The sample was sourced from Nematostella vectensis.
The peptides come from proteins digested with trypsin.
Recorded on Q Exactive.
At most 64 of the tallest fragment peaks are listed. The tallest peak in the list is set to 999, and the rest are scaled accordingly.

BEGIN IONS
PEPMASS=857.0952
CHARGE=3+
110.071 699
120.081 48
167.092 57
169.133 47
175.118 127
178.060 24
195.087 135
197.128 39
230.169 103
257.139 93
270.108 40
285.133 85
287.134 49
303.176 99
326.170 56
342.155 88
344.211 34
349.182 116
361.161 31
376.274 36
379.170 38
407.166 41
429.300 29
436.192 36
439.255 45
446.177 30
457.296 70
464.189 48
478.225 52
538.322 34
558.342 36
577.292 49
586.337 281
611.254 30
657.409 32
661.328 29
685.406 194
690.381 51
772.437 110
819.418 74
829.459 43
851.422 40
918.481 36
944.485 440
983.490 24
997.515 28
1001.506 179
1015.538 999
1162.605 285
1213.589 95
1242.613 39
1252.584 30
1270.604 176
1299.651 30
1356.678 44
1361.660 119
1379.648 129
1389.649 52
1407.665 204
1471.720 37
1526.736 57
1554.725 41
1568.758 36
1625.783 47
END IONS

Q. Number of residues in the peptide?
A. The peptide is 23 residues long.

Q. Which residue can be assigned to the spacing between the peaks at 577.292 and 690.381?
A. That is a gap of 113.089, so it matches leucine or isoleucine (L/I) (residue mass 113.084).

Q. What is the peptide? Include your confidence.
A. (tmt)-GGLEVSGDGPN(deam)GHFPVELVESSR, 99%

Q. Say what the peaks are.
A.
- 175.12: y1
- 349.18: y3
- 478.23: y4
- 577.29: y5
- 690.38: y6
- 819.42: y7
- 918.48: y8
- 1015.54: y9
- 1162.61: y10
- 1356.68: y12
- 1471.72: y13
- 1568.76: y14
- 1625.78: y15
- 344.21: b2
- 457.30: b3
- 586.34: b4
- 685.41: b5
- 772.44: b6
- 829.46: b7
- 944.49: b8
- 1001.51: b9
- 1213.59: b11
- 1270.60: b12
- 1407.67: b13
- 1554.73: b14
- 983.49: b9-18
- 1389.65: b13-18
- 429.30: a3
- 558.34: a4
- 657.41: a5
- 1242.61: a12
- 1526.74: a14
- 851.42: prec-17^3
- 167.09: internal GH-28
- 169.13: internal PV-28
- 195.09: internal GH
- 197.13: internal PV
- 257.14: internal HF-28
- 270.11: internal DGP
- 285.13: internal HF
- 326.17: internal PVE
- 342.16: internal GHF
- 407.17: internal PN(deam)GH
- 439.26: internal PVEL
- 538.32: internal PVELV
- 110.07: imm H
- 120.08: imm F
- 230.17: tag ion